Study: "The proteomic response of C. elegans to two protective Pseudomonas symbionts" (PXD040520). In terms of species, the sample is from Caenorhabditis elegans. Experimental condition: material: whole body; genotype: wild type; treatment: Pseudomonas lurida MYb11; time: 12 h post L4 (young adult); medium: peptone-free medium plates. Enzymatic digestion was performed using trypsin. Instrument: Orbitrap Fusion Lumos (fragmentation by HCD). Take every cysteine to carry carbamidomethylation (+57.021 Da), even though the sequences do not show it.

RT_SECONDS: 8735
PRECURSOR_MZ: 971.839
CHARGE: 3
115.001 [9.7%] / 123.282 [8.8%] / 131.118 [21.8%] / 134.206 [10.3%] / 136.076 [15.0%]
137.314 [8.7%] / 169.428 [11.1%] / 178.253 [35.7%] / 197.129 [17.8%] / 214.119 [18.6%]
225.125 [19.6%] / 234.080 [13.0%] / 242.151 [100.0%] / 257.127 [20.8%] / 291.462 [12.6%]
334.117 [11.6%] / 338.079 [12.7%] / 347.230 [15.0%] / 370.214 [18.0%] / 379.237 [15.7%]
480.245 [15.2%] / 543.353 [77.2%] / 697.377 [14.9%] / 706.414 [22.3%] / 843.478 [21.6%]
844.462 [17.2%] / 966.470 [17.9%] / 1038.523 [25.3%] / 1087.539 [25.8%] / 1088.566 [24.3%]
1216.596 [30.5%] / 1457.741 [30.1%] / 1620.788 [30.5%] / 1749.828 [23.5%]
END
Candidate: LQLGAQQVNVLEYLQEEDHYPVTVK - 90%
Modified residues: none; Molecular formula: C131H205N33O42; Monoisotopic mass: 2912.4920 Da; Bond coverage: 11 of 24; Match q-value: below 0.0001; Source protein: Trafficking protein particle complex subunit (trpp-4, Q20100); Residues: 78-102; Species: Caenorhabditis elegans
Identified fragments:
| m/z | ion |
|---|---|
| 136.076 | immonium Y |
| 197.129 | internal-PV |
| 214.119 | internal-VN |
| 225.125 | b2-NH3 |
| 242.151 | b2 |
| 257.127 | internal-QQ |
| 347.230 | y3 |
| 543.353 | y5 |
| 706.414 | y6 |
| 843.478 | y7 |
| 1038.523 | y17²⁺ |
| 1087.539 | y9 |
| 1216.596 | y10 |
| 1457.741 | y12 |
| 1620.788 | y13 |
| 1749.828 | y14 |